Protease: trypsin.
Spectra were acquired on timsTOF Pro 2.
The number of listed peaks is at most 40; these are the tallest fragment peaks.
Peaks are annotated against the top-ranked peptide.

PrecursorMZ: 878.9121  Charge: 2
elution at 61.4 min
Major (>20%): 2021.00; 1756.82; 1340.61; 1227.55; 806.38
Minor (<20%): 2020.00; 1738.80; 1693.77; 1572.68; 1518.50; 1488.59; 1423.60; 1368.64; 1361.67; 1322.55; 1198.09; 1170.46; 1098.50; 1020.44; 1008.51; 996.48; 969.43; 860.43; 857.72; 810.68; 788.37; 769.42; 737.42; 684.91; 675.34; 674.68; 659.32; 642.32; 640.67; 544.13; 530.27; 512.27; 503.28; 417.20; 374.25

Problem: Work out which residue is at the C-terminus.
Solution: Lysine, written K.

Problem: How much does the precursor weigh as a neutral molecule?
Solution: Using (m/z − 1.00728) × 2, the mass is 1755.810 Da.

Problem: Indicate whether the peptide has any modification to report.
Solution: No, nothing to report.

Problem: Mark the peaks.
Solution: 374.25 -> y3 +VQK | 503.28 -> y4 +E | 806.38 -> y7 +SDT | 1098.50 -> y9 +EY | 1227.55 -> y10 +E | 1340.61 -> y11 +I | 417.20 -> b4 | 530.27 -> b5 +I | 659.32 -> b6 +E | 788.37 -> b7 +E | 512.27 -> b5-H2O | 1020.44 -> b9-H2O

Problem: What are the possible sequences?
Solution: TSLDIEEYSDTEVQK
P(correct): 99%